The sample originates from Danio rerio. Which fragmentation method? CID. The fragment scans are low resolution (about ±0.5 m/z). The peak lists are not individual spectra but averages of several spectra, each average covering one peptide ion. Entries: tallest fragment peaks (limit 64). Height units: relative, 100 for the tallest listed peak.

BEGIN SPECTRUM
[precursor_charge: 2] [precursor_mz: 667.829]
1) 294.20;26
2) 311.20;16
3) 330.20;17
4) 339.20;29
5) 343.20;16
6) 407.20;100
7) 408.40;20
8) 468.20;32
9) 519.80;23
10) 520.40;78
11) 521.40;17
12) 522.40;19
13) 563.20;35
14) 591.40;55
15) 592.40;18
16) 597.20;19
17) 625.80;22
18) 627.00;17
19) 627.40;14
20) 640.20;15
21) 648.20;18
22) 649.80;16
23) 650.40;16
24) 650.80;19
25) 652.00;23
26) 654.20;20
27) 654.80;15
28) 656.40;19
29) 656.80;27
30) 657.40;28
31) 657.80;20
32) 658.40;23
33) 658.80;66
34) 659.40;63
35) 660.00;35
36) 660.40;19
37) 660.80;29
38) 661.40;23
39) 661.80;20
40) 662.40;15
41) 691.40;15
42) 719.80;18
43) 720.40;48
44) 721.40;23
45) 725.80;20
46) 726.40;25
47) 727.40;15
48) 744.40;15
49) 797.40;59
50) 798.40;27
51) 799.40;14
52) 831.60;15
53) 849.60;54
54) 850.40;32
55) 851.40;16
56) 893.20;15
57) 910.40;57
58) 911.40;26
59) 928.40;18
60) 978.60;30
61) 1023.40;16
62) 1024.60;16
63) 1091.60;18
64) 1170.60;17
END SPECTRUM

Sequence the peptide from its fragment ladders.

Precursor m/z 667.829 at 2+ works out to 1333.643 Da neutral mass.

y series read C-terminus first; origin at water plus a proton (19.018):
y2 294.20: +275.18 = perhaps F + K/Q, or K/Q + M(+15.99) (order unknown)
y3 407.20: +113.00 = L/I
y4 520.40: +113.20 = L/I
y5 591.40: +71.00 = A
y6 720.40: +129.00 = E
y7 849.60: +129.20 = E
y8 978.60: +129.00 = E
y9 1091.60: +113.00 = L/I
Last y ion to whole peptide (MH+): 243.05 = perhaps D + K/Q, or E + N, or G + W, or R + S (order unknown)

b series, read from the N-terminus, beginning at a proton (1.007):
b ion 744.40: +743.39 = an unread stretch
b ion 928.40: +184.00 = perhaps A + L/I, or P + S (order unknown)
MH+ minus water minus the last b ion: 388.24 = an unread stretch

Combined: [243.05 Da]LEEEALL[275.18 Da]. These steps give only the mass of each gap. Leu and Ile weigh the same, so both are written L.

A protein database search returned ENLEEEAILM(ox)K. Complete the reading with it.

EN accounts for the 243.05 gap (calc. 243.086).
M(ox)K accounts for the 275.18 gap (calc. 275.130).
Total: 1333.644 Da calculated, 1333.643 Da from the precursor.

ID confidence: 0.99
Assignments: [(294.20, "y2"), (407.20, "y3"), (520.40, "y4"), (591.40, "y5"), (720.40, "y6"), (849.60, "y7"), (978.60, "y8"), (1091.60, "y9"), (744.40, "b6"), (928.40, "b8"), (339.20, "b3-H2O"), (468.20, "b4-H2O"), (597.20, "b5-H2O"), (726.40, "b6-H2O"), (797.40, "b7-H2O"), (910.40, "b8-H2O"), (1170.60, "b10-H2O"), (658.80, "p-H2O²⁺"), (408.40, "y3 M+1"), (521.40, "y4 M+1"), (592.40, "y5 M+1"), (721.40, "y6 M+1"), (727.40, "b6-H2O M+1"), (850.40, "y7 M+1")]